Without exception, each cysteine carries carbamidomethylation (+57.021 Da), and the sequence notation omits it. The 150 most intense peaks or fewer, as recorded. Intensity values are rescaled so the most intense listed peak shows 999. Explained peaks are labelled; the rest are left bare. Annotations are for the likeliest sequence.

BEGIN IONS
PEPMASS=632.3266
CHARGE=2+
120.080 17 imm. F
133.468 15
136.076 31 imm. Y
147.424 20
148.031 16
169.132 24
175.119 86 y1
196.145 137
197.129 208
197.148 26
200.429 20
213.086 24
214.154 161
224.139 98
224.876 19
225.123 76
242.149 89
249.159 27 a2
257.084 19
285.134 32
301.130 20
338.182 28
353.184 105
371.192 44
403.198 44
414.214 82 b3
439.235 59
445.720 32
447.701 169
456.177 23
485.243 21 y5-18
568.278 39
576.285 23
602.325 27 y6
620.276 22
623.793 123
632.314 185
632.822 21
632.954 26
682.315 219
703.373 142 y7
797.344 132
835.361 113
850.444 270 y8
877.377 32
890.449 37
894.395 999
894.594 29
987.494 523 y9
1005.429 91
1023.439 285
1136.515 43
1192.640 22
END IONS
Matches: {"LYHFTVSGPSR": "firm, 99%"}
Modifications: none
Monoisotopic mass: 1262.6408 Da
Precursor mass error: -1.7 ppm
Matched intensity: 24%
Precursor neutral mass: 1262.639 Da
Order not shown by the fragments: L1-Y2, V6-S10

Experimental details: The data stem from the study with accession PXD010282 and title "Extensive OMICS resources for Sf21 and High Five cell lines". Species listed for the study: Spodoptera frugiperda and Trichoplusia ni. The sample: strain: High Five; material: cells; extract: tryptic peptides, high pH reversed-phase prefractionated; method: MaxQuant Andromeda peak list, HCD FTMS. Proteolysis was carried out with trypsin. Charge deconvolution was applied to those fragments whose charge was readable.